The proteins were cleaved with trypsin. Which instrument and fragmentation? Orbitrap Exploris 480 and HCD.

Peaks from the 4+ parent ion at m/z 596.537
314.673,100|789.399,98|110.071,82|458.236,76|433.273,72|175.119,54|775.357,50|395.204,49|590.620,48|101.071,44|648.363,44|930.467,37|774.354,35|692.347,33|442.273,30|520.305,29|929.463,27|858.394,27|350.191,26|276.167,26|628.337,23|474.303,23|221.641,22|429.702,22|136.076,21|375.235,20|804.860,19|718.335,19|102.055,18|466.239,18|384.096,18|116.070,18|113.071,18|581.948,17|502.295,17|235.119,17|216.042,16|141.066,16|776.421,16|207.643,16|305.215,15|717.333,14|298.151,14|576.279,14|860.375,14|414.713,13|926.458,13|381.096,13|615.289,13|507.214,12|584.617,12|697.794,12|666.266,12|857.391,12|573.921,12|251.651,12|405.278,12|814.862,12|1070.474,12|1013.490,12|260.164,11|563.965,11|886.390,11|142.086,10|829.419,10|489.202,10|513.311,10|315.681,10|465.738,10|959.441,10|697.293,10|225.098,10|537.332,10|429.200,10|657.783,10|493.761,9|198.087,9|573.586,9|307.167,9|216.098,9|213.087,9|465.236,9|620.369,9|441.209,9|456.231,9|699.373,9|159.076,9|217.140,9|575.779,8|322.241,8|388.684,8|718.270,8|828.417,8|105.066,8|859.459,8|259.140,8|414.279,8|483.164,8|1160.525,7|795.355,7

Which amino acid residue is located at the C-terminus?
Residue: arginine (R).

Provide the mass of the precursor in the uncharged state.
The calculation (m/z − 1.00728) × 4 returns 2382.119 Da.

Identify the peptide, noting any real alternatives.
1. (tmtpro)-QSQQTLY(ph)HSHPPHPADR, 0.98

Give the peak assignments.
101.07 Q immonium; 110.07 H immonium; 136.08 Y immonium; 175.12 y1; 216.04 Y(ph) immonium; 298.15 y5++; 305.22 whole tag; 395.20 y7++; 405.28 a1; 433.27 b1; 441.21 y4-NH3; 458.24 y4; 502.30 b2-H2O; 520.31 b2; 575.78 y10++; 615.29 int PPHPAD; 620.37 a3; 648.36 b3; 692.35 y6; 697.29 y11++; 697.79 y11++ isotope; 776.42 b4; 789.40 y7; 795.36 y13-H2O++; 859.46 b5-H2O; 926.46 y8; 1013.49 y9

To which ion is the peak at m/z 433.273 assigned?
m/z 433.273 is due to b1, that is, the first residue (Q), charge 1+.